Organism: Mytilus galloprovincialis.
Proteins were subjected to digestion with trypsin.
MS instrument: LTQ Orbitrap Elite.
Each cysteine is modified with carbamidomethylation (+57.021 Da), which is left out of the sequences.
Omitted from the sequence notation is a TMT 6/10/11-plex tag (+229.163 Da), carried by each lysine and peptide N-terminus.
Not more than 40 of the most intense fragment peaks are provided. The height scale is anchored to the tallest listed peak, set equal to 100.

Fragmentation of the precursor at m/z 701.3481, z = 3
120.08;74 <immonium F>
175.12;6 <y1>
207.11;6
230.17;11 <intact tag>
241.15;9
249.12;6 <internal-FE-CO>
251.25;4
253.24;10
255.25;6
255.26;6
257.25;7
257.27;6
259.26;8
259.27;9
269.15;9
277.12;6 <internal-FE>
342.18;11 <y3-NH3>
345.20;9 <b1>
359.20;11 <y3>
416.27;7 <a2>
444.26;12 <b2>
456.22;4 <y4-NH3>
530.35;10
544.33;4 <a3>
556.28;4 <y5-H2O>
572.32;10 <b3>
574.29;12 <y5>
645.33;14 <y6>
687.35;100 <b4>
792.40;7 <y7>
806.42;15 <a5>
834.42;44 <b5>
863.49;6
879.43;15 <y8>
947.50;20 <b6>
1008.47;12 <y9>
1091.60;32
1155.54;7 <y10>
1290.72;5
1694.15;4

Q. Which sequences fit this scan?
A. DVQDFLFESFATNPSR
Reliability: high, 99%

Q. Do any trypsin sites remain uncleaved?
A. Zero missed sites.

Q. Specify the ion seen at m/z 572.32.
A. Peak m/z 572.32 -> b3: the first 3 residues (DVQ), charge 1+.

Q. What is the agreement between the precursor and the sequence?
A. A theoretical m/z of 701.3513 puts the error at -4.5 ppm.